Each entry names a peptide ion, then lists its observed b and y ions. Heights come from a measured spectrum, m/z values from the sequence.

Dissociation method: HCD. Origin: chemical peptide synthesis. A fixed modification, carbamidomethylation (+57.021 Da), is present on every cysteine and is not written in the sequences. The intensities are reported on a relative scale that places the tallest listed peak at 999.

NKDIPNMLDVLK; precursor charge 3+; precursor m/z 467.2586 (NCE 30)
147.1128, int 340 = y1
243.1452, int 120 = b2
260.1969, int 370 = y2
284.6581, int 60 = b5++
341.6796, int 30 = b6++
358.1721, int 280 = b3
359.2653, int 220 = y3
465.2599, int 140 = y8++
471.2562, int 999 = b4
474.2922, int 959 = y4
568.3090, int 80 = b5
579.3154, int 90 = y10++
587.3763, int 779 = y5
682.3519, int 470 = b6
718.4167, int 400 = y6
813.3923, int 130 = b7
832.4597, int 300 = y7
929.5125, int 20 = y8

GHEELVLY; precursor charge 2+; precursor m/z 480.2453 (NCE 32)
182.0812, int 859 = y1
195.0876, int 190 = b2
295.1652, int 310 = y2
324.1302, int 200 = b3
453.1729, int 460 = b4
566.2569, int 999 = b5
665.3253, int 909 = b6
778.4094, int 120 = b7

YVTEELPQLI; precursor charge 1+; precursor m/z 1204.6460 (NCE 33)
132.1019, int 50 = y1
245.1860, int 60 = y2
263.1390, int 190 = b2
364.1867, int 150 = b3
373.2445, int 110 = y3
470.2973, int 999 = y4
493.2293, int 130 = b4
583.3813, int 110 = y5
622.2719, int 300 = b5
735.3560, int 100 = b6
960.4673, int 50 = b8

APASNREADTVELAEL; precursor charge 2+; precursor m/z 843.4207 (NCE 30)
132.1019, int 40 = y1
169.0972, int 60 = b2
240.1343, int 50 = b3
261.1445, int 50 = y2
332.1816, int 60 = y3
456.7121, int 40 = b9++
507.2360, int 210 = b10++
556.7702, int 170 = b11++
597.3104, int 40 = b6
621.2914, int 999 = b12++
677.8335, int 250 = b13++
713.3521, int 100 = b14++
726.3529, int 60 = b7
797.3900, int 80 = b8
912.4170, int 180 = b9
1013.4647, int 150 = b10
1112.5331, int 210 = b11
1241.5757, int 380 = b12
1354.6598, int 120 = b13
1425.6969, int 110 = b14

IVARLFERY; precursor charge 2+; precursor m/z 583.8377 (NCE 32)
182.0812, int 599 = y1
213.1598, int 672 = b2
284.1969, int 109 = b3
338.1823, int 654 = y2
440.2980, int 254 = b4
442.2429, int 73 = y6++
467.2249, int 109 = y3
477.7614, int 182 = y7++
493.3007, int 999 = b8++
527.2957, int 127 = y8++
553.3820, int 73 = b5
614.2933, int 291 = y4
700.4504, int 218 = b6
727.3774, int 581 = y5
829.4930, int 854 = b7

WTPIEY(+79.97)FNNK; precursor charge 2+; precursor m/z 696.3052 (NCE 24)
288.1343, int 120 = b2
522.2671, int 10 = y4
552.7417, int 999 = y8++
603.2656, int 40 = y9++
765.2968, int 30 = y5
894.3394, int 60 = y6
1007.4234, int 20 = y7
1104.4762, int 280 = y8

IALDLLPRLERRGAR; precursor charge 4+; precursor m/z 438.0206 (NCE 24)
185.1284, int 110 = b2
308.1935, int 20 = y5++
446.2810, int 80 = y11+++
484.6233, int 120 = y12+++
522.3180, int 999 = y13+++
545.9970, int 939 = y14+++